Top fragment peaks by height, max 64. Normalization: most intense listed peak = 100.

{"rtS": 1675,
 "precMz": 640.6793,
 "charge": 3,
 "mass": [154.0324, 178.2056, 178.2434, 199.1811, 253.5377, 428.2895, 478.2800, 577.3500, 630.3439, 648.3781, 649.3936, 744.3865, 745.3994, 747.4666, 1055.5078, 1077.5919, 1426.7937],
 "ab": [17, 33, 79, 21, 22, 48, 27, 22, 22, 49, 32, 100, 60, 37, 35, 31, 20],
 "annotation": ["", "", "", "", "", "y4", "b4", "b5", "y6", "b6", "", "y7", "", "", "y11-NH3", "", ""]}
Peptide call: LNHIVAVTGDGVNDSPALK (confidence 90%)
Modified residues: none
Elemental formula: C83H138N24O28
Precursor mass error: +2.5 ppm
Intensity explained: 46%
Cleavages seen: 6 of 18
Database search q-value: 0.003
Observed mass: 1919.016 Da
Residues the ladder does not order: L1-I4, V7-V12, D14-S15, P16-K19

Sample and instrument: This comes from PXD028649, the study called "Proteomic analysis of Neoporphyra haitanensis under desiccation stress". The material is from Pyropia haitanensis. Recorded for this sample: material: thalli; treatment: hydrated (control). Proteolytic enzyme: trypsin. Instrument and fragmentation method: Orbitrap Fusion Lumos, HCD.